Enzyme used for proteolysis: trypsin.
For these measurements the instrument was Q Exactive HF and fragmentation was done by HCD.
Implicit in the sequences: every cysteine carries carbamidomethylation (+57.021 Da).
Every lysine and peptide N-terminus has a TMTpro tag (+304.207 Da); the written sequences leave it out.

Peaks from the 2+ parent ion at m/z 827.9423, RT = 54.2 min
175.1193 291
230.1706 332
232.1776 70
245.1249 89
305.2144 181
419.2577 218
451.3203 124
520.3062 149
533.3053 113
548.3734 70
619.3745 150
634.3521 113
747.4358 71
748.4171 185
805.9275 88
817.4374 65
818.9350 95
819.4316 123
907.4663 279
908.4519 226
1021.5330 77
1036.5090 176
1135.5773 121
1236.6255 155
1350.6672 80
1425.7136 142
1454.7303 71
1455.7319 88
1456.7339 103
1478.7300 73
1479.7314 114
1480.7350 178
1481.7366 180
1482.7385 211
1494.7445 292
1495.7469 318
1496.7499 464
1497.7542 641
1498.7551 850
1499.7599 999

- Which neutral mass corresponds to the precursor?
  1653.870 Da. Working: subtract the proton mass 1.00728 from the m/z, then multiply by 2.

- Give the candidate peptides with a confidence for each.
    NTVECITGTISR - confident, 99%

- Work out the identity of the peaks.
  175.1193 → y1
907.4663 → y8
908.4519 → b5
419.2577 → b1
748.4171 → b4
305.2144 → cleaved tag
1036.5090 → y9
1236.6255 → y11
619.3745 → b3
520.3062 → b2
819.4316 → p-NH3++
1135.5773 → y10
634.3521 → y6
533.3053 → y5
818.9350 → p-H2O++
245.1249 → y2-NH3
1021.5330 → b6
747.4358 → y7